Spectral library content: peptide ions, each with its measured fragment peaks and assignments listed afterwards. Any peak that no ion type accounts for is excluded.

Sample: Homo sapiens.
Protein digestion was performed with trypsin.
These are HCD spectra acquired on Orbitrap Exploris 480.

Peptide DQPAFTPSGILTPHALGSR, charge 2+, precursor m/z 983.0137
[120.081,10] = F immonium
[141.102,6] = internal PA-CO
[169.097,16] = internal PA
[175.119,8] = y1
[216.099,2] = a2
[226.119,3] = internal QP
[227.067,4] = b2-NH3
[244.093,21] = b2
[313.150,3] = a3
[316.165,17] = internal PAF
[319.173,4] = y3
[341.144,8] = b3
[384.190,3] = a4
[412.180,9] = b4
[417.214,14] = internal PAFT
[432.257,3] = y4
[503.293,3] = y5
[531.256,2] = a5
[559.248,7] = b5
[642.289,3] = b6-H2O
[653.369,9] = y13 2+
[660.299,5] = b6
[703.891,3] = y14 2+
[737.406,26] = y7
[838.455,11] = y8
[852.460,6] = y17-H2O 2+
[861.471,9] = y17 2+
[951.539,13] = y9
[1064.622,3] = y10
[1121.652,6] = y11
[1288.707,4] = y13-NH3
[1305.728,100] = y13
[1406.778,29] = y14
[1553.846,13] = y15
[1624.886,5] = y16
[1721.935,6] = y17
Reliability: very strong

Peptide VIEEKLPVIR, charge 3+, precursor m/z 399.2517
[158.093,4] = y1-NH3
[169.134,6] = internal PV-CO
[175.119,23] = y1
[185.165,46] = a2
[197.128,5] = internal PV
[213.159,9] = b2
[215.139,8] = internal IE-CO
[231.096,5] = internal EE-CO
[240.135,14] = internal EK-H2O
[241.084,3] = internal EE-H2O
[242.665,9] = y4 2+
[243.135,8] = internal IE
[258.144,4] = internal EK
[259.093,3] = internal EE
[271.177,5] = y2-NH3
[288.203,10] = y2
[310.214,3] = internal LPV
[363.254,4] = y6 2+
[369.177,4] = internal EEK-H2O
[371.231,3] = internal EKL
[387.186,3] = internal EEK
[387.271,7] = y3
[418.774,2] = y7-H2O 2+
[467.301,4] = y4-NH3
[483.294,11] = y8-H2O 2+
[484.323,100] = y4
[492.296,3] = y8 2+
[500.271,7] = internal IEEK
[548.838,4] = y9 2+
[597.409,30] = y5
[725.502,12] = y6
[854.548,10] = y7
[983.588,6] = y8
Reliability: very strong